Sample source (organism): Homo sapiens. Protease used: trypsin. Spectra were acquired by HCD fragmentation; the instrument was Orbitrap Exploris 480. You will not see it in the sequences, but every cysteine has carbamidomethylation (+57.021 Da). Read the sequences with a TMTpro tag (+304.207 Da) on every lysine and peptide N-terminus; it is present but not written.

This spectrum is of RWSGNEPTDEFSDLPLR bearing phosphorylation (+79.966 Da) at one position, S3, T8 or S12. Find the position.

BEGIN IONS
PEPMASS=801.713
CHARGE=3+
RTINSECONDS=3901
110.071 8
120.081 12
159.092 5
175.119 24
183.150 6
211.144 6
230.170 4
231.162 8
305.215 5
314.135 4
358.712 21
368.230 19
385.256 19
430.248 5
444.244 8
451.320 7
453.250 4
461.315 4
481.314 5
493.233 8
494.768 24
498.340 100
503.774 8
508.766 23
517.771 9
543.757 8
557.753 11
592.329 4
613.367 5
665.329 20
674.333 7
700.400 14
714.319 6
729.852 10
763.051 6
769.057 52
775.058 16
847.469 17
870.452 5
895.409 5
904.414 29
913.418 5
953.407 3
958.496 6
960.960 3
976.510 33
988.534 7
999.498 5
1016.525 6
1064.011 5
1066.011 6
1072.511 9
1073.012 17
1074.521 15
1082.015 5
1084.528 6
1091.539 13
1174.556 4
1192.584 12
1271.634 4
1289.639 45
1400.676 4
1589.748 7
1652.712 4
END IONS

The modification is assigned to S3: RWS[Phospho]GNEPTDEFSDLPLR. A modification at S3 accounts for b6++ at 557.753, y10+ at 1192.584 and y11+ at 1289.639, whereas one at T8 does not. Supporting ion data: y7+ at 847.469, y8+ at 976.510 and y11+ at 1289.639. Fit: S3, not S12.

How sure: 0.99
Matched peaks: 498.340 (y4+), 769.057 (prec-H3PO4+++), 1289.639 (y11+), 976.510 (y8+), 904.414 (b13-H3PO4++), 175.119 (y1+), 508.766 (b6-H3PO4++), 358.712 (b3-H3PO4++), 665.329 (b9-H3PO4++), 368.230 (y3-NH3+), 385.256 (y3+), 847.469 (y7+), 1074.521 (y9-NH3+), 700.400 (y6+), 1091.539 (y9+), 120.081 (F immonium), 1192.584 (y10+), 557.753 (b6++), 729.852 (b10-H3PO4++), 444.244 (b5-H3PO4++), 493.233 (b5++), 231.162 (b1++), 1589.748 (y14+), 211.144 (int(LP)), 183.150 (int(LP-CO)), 958.496 (y8-H2O+), 714.319 (b9++), 1016.525 (b6-H3PO4+), 613.367 (y5+), 481.314 (y4-NH3+), 159.092 (W immonium), 305.215 (intact tag), 314.135 (int(PTD)), 1271.634 (y11-H2O+), 1400.676 (y12-H2O+), 461.315 (b1+), 953.407 (b13++), 960.960 (b14-H3PO4++)